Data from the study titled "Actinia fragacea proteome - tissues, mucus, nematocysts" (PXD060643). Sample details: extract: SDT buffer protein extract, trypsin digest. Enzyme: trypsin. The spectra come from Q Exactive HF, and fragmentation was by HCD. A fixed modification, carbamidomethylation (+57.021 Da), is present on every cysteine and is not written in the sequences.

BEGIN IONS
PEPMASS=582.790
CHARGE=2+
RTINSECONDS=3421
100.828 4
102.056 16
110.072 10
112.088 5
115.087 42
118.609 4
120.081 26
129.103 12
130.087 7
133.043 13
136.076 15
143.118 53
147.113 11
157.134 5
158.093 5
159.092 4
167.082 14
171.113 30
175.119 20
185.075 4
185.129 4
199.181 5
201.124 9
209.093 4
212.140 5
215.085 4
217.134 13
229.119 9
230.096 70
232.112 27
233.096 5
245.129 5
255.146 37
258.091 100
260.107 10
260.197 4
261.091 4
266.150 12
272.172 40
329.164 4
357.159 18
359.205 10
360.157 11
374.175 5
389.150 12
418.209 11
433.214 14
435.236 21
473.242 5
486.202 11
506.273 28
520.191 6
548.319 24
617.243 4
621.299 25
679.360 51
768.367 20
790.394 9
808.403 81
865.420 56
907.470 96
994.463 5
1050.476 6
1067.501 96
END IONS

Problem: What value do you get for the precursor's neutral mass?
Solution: Taking the proton mass 1.00728 off the m/z and then multiplying by 2 gives 1163.565 Da.

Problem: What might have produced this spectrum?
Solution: GLEPFDFSPR, probability 0.99

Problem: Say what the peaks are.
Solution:
mz,ion
175.119,y1
272.172,y2
359.205,y3
506.273,y4
621.299,y5
768.367,y6
865.420,y7
433.214,y7^2
994.463,y8
171.113,b2
158.093,y1-NH3
255.146,y2-NH3
143.118,a2
360.157,int. PFD
102.056,imm E
112.088,imm R-NH3
120.081,imm F

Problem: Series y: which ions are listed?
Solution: y1, y2, y3, y4, y5, y6, y7 and y8.

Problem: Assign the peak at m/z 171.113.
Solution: It is b2 at m/z 171.113: the first 2 residues (GL), charge 1+.